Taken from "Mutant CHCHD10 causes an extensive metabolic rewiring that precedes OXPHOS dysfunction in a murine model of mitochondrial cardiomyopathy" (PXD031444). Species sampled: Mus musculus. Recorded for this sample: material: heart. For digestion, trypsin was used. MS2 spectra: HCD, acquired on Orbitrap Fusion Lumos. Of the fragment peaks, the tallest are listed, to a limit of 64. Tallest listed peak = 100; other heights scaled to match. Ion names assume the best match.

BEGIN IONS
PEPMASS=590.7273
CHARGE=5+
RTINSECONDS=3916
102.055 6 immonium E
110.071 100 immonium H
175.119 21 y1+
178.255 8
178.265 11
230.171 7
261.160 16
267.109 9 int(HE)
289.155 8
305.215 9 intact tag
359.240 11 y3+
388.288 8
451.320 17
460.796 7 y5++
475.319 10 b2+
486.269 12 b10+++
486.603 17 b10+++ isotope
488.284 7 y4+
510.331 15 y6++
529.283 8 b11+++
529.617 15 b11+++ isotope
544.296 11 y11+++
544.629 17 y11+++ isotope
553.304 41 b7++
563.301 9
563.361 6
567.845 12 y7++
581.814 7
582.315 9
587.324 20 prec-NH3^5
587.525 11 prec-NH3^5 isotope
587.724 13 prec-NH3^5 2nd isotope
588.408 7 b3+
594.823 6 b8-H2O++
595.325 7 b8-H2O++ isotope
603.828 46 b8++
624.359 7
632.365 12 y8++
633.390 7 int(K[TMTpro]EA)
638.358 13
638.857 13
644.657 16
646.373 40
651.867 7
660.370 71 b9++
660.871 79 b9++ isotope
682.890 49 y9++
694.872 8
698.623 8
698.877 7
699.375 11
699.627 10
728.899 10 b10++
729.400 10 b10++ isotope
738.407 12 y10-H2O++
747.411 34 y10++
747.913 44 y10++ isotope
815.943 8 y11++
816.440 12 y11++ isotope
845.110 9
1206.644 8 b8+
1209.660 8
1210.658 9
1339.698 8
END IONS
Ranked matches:
1. [TMTpro]-LGLMRDDTLHETEDVK[TMTpro]EAIR 99%
Calculated mass: 2948.5887 Da
Explained intensity: 74%
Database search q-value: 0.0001
Protein match: Cytochrome b-c1 complex subunit 7 (Uqcrb, Q9D855)
Position in protein: 30-49
Taxon: Mus musculus
Residues the ladder does not order: L1-G2, M4-D7, A18-I19